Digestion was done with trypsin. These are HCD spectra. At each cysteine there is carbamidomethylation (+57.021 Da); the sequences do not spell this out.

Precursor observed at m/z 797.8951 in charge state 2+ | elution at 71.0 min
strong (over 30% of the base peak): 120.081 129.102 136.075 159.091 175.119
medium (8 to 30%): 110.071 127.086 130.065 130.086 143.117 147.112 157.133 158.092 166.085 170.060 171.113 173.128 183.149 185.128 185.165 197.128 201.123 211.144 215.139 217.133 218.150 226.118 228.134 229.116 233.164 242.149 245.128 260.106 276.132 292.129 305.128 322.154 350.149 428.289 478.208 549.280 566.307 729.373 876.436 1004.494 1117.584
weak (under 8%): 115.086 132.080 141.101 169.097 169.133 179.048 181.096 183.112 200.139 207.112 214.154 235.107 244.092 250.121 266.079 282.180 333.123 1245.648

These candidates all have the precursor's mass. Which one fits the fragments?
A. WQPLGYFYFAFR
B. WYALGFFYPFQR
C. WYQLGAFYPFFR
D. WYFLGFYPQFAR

C, sequence WYQLGAFYPFFR. Number of matched b and y ions: 1 for A, 4 for B, 9 for C and 3 for D.

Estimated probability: 99%
Marked peaks:
* 175.119 = y1
* 566.307 = y4
* 729.373 = y5
* 876.436 = y6
* 1004.494 = y8
* 1117.584 = y9
* 1245.648 = y10
* 350.149 = b2
* 478.208 = b3
* 158.092 = y1-NH3
* 549.280 = y4-NH3
* 322.154 = a2
* 143.117 = internal LG-CO
* 171.113 = internal LG
* 214.154 = internal QL-CO
* 217.133 = internal PF-CO
* 242.149 = internal QL
* 245.128 = internal PF
* 276.132 = internal GAF
* 292.129 = internal YQ
* 120.081 = imm. F
* 136.075 = imm. Y
* 159.091 = imm. W